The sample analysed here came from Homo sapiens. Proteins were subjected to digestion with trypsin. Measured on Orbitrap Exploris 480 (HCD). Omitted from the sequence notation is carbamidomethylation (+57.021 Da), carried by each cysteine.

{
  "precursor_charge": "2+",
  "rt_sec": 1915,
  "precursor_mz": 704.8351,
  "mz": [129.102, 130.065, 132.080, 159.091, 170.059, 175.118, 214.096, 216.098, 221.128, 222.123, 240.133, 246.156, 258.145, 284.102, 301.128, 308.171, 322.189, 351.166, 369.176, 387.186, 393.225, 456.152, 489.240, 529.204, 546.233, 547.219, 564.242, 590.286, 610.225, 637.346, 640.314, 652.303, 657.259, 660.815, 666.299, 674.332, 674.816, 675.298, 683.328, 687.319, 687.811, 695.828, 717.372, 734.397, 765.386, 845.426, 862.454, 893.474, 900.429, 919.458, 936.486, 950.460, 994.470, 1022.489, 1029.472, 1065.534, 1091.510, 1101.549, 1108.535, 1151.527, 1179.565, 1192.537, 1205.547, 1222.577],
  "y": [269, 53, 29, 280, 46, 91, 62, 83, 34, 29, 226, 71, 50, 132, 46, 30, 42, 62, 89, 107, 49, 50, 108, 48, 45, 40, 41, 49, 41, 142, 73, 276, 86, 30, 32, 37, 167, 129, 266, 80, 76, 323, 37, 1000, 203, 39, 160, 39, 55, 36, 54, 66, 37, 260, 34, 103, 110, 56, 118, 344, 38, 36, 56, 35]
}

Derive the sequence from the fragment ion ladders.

Neutral precursor mass: 1407.656 Da, from m/z 704.8351 at charge 2+.

y ladder, starting at 19.018 for water plus a proton, read from the C-terminus:
y1 175.118: +156.100 = R
y2 322.189: +147.071 = F
y3 393.225: +71.036 = A
y5 637.346: +244.121 = maybe F + P, or L/I + M; order not shown
y6 734.397: +97.051 = P
y7 862.454: +128.057 = Q
y8 1022.489: +160.035 = C(+57.02)
y9 1151.527: +129.038 = E
Remaining mass between the last y ion and MH+: 257.14 = maybe A + W, or E + K, or R + T; order not shown

The b-ion series, read from the N-terminus, with a start of 1.007 (one proton):
b2 258.145: +257.138 = maybe E + K, or R + T; order not shown
b3 387.186: +129.041 = E
b4 547.219: +160.033 = C(+57.02)

Combined: <gap 257.138>ECQP<gap 244.121>AFR. These steps give only the mass of each gap.

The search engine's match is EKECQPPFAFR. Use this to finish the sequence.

257.138 Da is EK, whose residues add up to 257.138.
244.121 Da is PF, whose residues add up to 244.121.
Total: 1407.661 Da calculated, 1407.656 Da from the precursor.

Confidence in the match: 0.99
Fragment matches: 175.118 [y1] | 240.133 [b2-H2O] | 258.145 [b2] | 322.189 [y2] | 369.176 [b3-H2O] | 387.186 [b3] | 393.225 [y3] | 529.204 [b4-H2O] | 546.233 [int(KECQ)] | 547.219 [b4] | 637.346 [y5] | 640.314 [y10²⁺] | 657.259 [b5-H2O] | 695.828 [parent-H2O²⁺] | 717.372 [y6-NH3] | 734.397 [y6] | 845.426 [y7-NH3] | 862.454 [y7] | 1022.489 [y8] | 1151.527 [y9]